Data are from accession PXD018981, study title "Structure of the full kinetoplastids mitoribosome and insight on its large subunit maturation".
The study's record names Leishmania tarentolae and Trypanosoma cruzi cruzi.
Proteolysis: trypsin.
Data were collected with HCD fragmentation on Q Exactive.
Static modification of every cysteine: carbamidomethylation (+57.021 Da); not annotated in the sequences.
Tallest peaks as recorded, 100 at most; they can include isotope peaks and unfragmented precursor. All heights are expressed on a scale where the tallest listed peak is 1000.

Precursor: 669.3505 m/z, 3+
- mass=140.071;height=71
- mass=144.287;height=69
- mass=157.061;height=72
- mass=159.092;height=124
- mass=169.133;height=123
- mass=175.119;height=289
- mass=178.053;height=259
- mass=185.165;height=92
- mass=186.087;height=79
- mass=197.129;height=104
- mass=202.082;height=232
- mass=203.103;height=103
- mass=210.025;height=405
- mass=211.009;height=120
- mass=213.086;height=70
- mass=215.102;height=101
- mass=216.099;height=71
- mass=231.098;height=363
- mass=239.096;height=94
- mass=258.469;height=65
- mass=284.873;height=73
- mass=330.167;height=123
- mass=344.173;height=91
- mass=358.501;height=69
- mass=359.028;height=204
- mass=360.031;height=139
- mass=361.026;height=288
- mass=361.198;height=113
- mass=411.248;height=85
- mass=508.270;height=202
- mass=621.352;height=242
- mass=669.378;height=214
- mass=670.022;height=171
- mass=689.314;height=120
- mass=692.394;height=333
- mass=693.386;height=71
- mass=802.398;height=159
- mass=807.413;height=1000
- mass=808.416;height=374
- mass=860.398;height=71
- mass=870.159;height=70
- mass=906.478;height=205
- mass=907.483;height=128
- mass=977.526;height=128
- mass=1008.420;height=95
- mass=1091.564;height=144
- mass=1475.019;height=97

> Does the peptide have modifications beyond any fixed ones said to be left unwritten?
The answer is no.

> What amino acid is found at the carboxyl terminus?
R, that is, arginine.

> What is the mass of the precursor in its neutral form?
2005.030 Da; that is (m/z − 1.00728) times 3.

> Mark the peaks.
ion	m/z
y1+	175.12
y2+	361.20
y3+	508.27
y4+	621.35
y5+	692.39
y6+	807.41
y7+	906.48
y8+	977.53
y9+	1091.56
b2+	202.08
b6+	689.31
b7+	802.40
y2-NH3+	344.17
NA internal	186.09
TE-CO internal	203.10
TE-H2O internal	213.09
VD internal	215.10
NT internal	216.10
TE internal	231.10
imm. W	159.09
y6+ 13C	808.42
y7+ 13C	907.48

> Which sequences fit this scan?
SNTEKEILNAVDALFWR, probability 0.99

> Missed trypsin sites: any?
The peptide has 1, after K5.

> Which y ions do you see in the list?
y1, y2, y3, y4, y5, y6, y7, y8 and y9.